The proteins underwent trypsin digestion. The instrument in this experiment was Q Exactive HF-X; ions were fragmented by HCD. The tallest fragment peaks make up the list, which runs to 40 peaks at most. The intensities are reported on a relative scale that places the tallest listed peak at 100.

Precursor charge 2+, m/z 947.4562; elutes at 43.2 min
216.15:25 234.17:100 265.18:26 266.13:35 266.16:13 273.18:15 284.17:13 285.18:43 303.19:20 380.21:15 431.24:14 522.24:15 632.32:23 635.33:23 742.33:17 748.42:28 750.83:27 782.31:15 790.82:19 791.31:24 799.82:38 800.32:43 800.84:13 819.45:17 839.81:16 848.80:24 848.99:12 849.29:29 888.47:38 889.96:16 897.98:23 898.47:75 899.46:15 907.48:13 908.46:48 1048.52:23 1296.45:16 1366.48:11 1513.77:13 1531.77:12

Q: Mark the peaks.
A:
265.18 y2 +NK[Label:2H(4)]
380.21 y3 +D
908.46 y9
266.13 b2 +HQ
522.24 b4 +QQ
635.33 b5 +L
748.42 b6 +L
819.45 b7 +A
1048.52 y11-H3PO4
888.47 b8-H3PO4
898.47 parent-H3PO4++

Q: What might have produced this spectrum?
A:
1. HQQQLLAS[Phospho]PGSSTVDNK[Label:2H(4)] (prob. 99%)

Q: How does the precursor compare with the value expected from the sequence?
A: The expected m/z is 947.4538, making the error +2.5 ppm.

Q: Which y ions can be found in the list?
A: y2, y3 and y9.

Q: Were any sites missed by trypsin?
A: None.